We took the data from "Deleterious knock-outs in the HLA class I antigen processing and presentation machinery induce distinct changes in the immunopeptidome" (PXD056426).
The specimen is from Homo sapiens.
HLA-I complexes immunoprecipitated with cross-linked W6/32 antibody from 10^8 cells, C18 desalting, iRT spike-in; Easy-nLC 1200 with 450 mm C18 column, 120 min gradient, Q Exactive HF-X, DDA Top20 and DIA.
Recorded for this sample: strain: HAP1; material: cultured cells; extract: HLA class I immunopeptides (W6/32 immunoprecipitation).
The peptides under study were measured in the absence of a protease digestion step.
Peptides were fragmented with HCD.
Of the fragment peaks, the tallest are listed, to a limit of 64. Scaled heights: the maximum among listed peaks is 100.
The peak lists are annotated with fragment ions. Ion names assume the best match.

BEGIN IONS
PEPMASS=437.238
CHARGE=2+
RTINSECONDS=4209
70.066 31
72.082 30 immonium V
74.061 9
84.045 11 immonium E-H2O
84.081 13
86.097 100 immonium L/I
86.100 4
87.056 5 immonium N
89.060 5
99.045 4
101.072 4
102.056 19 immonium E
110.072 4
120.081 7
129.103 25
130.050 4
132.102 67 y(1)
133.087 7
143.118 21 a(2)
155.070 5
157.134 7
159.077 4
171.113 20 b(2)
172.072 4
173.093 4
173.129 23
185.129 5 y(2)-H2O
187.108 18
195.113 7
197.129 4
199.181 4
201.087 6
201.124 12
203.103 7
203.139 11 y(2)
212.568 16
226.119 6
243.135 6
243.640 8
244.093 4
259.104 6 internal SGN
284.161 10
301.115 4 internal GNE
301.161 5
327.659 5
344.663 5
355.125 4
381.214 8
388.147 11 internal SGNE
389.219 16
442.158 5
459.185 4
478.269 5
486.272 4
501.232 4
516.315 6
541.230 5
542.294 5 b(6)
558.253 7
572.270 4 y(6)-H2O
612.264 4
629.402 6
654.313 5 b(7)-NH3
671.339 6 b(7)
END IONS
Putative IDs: {"VAISGNEAL": "80%"}